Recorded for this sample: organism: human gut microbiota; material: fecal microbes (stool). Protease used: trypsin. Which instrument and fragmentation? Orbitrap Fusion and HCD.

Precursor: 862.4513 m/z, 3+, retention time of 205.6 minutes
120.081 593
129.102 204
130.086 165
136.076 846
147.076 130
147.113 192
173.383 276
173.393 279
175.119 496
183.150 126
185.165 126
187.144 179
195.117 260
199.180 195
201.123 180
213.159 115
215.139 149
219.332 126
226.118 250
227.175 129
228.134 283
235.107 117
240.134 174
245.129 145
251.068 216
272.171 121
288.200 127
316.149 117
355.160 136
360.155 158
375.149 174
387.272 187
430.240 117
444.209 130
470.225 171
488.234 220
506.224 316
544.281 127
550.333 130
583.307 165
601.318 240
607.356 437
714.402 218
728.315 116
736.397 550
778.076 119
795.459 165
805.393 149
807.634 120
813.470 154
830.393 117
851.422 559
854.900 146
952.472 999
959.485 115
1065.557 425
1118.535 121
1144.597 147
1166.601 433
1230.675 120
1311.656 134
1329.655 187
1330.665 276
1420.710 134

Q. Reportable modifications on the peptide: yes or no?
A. No, there is none to report.

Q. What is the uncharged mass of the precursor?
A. First m/z − 1.00728, then × 3: 2584.332 Da.

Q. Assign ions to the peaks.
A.
  175.119 y1+ +R
  288.200 y2+ +I
  387.272 y3+ +V
  550.333 y4+ +Y
  607.356 y5+ +G
  736.397 y6+ +E
  851.422 y7+ +D
  952.472 y8+ +T
  1065.557 y9+ +L
  1166.601 y10+ +T
  1329.655 y11+ +Y
  375.149 b4+
  488.234 b5+ +L
  601.318 b6+ +L
  714.402 b7+ +L
  813.470 b8+ +V
  1311.656 y11-H2O+
  470.225 b5-H2O+
  583.307 b6-H2O+
  795.459 b8-H2O+
  185.165 int(LV-CO)
  187.144 int(TL-CO)
  199.180 int(LL-CO)
  213.159 int(LV)
  215.139 int(TL)
  227.175 int(LL)
  228.134 int(VQ)
  316.149 int(SDL)
  444.209 int(QSDL)
  136.076 immonium Y
  1330.665 y11+ iso1

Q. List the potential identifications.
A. ATSDLLLVQSDLYTLTDEGYVIR [0.99]

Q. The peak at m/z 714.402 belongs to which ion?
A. m/z 714.402 is labelled b7+, which refers to the first 7 residues (ATSDLLL), charge 1+.